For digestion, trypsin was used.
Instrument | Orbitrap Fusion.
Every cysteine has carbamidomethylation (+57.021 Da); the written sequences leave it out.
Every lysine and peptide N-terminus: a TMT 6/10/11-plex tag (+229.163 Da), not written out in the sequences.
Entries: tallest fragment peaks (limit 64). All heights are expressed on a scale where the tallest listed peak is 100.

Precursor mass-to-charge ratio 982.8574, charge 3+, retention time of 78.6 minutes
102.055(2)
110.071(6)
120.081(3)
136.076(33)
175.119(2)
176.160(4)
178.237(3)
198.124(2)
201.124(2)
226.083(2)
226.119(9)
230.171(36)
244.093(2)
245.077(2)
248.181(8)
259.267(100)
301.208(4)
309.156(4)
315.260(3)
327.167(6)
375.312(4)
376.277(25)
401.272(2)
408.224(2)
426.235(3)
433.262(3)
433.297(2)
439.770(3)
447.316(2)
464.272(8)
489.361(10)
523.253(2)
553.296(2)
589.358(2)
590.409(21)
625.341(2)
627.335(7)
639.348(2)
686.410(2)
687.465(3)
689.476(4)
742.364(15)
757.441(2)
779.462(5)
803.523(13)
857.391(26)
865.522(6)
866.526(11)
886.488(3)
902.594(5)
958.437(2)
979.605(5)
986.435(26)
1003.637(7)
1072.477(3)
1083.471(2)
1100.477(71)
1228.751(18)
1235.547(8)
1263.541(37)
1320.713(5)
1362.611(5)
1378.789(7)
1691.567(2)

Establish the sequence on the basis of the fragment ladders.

The precursor has m/z 982.8574 and charge 3+, which gives a neutral mass of 2945.550 Da.

y series from the C-terminal end, starting value H2O + H+ (19.018):
y1 376.277: +357.259 = K(+229.16)
y2 489.361: +113.084 = L/I
y3 590.409: +101.048 = T
y4 689.476: +99.067 = V
y5 803.523: +114.047 = N
y6 902.594: +99.071 = V
y7 1003.637: +101.043 = T
y9 1228.751: +225.114 = a gap (could be P + Q, in either order)
Interval from the last y ion to the full peptide (MH+): 1717.81 = an unread stretch

Stepping through the b ions from the N-terminus, beginning from a proton (1.007):
b1 301.208: +300.201 = A with the terminal +229.16
b2 464.272: +163.064 = Y
b3 627.335: +163.063 = Y
b4 742.364: +115.029 = D
b5 857.391: +115.027 = D
b6 986.435: +129.044 = E
b7 1100.477: +114.042 = N
b8 1263.541: +163.064 = Y
b9 1362.611: +99.070 = V

The complement of y 1228.751 lies 356.20 from b 1362.611: an unread stretch

From these steps alone: AYYDDENYV<356.20><225.114>TVNVTLK. L stands for leucine or isoleucine, which have the same mass.

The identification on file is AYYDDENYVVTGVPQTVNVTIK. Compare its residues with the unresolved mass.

- VTGV: calculated 356.206, observed 356.20
- PQ: calculated 225.111, observed 225.114
Peptide mass: 2945.543 Da (calculated).

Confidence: confident
Fragment matches:
b7 1100.477
b8 1263.541
whole tag 230.171
imm(Y) 136.076
b6 986.435
b5 857.391
y1 376.277
y3 590.409
y9 1228.751
b4 742.364
y5 803.523
y2 489.361
int PQ 226.119
a8 1235.547
b2 464.272
b3 627.335
y7 1003.637
int PQT 327.167
y6 902.594
b9 1362.611
y4 689.476
b1 301.208
int PQT-H2O 309.156
a7 1072.477
int VPQT 426.235
imm(E) 102.055
int EN 244.093
int DE 245.077
int VT 201.124
int PQ-CO 198.124
a6 958.437
int PQTVNV 639.348
int EN-H2O 226.083